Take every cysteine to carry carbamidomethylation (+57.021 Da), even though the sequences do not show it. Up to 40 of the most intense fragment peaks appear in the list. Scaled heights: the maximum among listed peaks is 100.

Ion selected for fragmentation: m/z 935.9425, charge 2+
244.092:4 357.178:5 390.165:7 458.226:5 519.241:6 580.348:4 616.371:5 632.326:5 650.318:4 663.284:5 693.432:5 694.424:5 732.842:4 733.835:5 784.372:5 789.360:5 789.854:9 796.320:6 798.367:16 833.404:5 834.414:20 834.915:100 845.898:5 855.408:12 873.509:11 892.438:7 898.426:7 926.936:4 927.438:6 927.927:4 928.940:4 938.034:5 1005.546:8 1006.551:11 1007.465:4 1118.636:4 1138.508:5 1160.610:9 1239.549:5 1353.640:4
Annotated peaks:
ion	m/z
y5	519.241
y6 +L	632.326
b6	650.318
b8 +EL	892.438
b9 +D	1007.465
b10 +M	1138.508
b11 +T	1239.549
b13++ +LN	733.835
b14++ +E	798.367
b16++ +LS	898.426
b14-H2O++	789.360
b14-NH3++	789.854
b15-H2O++	845.898
precursor-H2O++	926.936
precursor-NH3++	927.438
internal LNE	357.178
internal TLNE	458.226
Ranked matches:
1) YKGVSDELDMTLNELSG 99%
Monoisotopic mass: 1869.8666 Da; Explained intensity: 30%; Termini: one end was not made by the enzyme

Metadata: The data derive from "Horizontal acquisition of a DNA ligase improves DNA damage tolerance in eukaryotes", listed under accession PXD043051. Taxon: Adineta vaga. Recorded for this sample: material: whole animal soluble protein extract. Protease for the digest: trypsin. Measured on timsTOF Pro.